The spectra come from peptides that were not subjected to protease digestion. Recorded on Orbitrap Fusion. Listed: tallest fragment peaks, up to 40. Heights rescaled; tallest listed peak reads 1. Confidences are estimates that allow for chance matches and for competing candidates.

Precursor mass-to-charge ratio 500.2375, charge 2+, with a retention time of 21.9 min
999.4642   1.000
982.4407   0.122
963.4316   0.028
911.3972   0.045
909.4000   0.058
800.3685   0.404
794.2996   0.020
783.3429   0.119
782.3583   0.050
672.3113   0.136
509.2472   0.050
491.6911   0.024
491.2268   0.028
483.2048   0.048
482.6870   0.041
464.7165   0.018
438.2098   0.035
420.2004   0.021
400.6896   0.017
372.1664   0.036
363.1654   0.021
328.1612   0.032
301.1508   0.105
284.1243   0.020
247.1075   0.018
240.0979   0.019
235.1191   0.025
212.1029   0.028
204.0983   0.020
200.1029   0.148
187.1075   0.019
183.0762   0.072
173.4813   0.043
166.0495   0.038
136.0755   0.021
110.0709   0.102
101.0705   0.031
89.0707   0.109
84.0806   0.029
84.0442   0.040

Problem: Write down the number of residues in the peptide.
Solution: The peptide is 9 residues long.

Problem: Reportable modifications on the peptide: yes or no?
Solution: No, none to report.

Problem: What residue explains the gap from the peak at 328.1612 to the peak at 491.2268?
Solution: Peak-to-peak difference 163.0656; matches tyrosine (Y), residue mass 163.0633.

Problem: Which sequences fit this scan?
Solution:
  AQQYAHPNA	very strong

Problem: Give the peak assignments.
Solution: 204.0983 = y2, 301.1508 = y3, 438.2098 = y4, 509.2472 = y5, 672.3113 = y6, 800.3685 = y7, 400.6896 = y7++, 464.7165 = y8++, 200.1029 = b2, 328.1612 = b3, 491.2268 = b4, 284.1243 = y3-NH3, 420.2004 = y4-H2O, 783.3429 = y7-NH3, 911.3972 = y8-NH3, 183.0762 = b2-NH3, 999.4642 = precursor, 212.1029 = internal PN, 235.1191 = internal HP, 363.1654 = internal QYA, 372.1664 = internal YAH, 84.0442 = Q-NH3 immonium, 101.0705 = Q immonium, 110.0709 = H immonium, 136.0755 = Y immonium

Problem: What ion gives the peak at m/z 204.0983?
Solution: The peak at m/z 204.0983 is y2: the last 2 residues (NA), charge 1+.

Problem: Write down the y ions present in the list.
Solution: y2, y3, y4, y5, y6, y7 and y8.

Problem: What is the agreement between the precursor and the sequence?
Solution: The theoretical value, m/z 500.2358, yields a relative error of +3.5 ppm.

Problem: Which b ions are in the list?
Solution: b2, b3 and b4.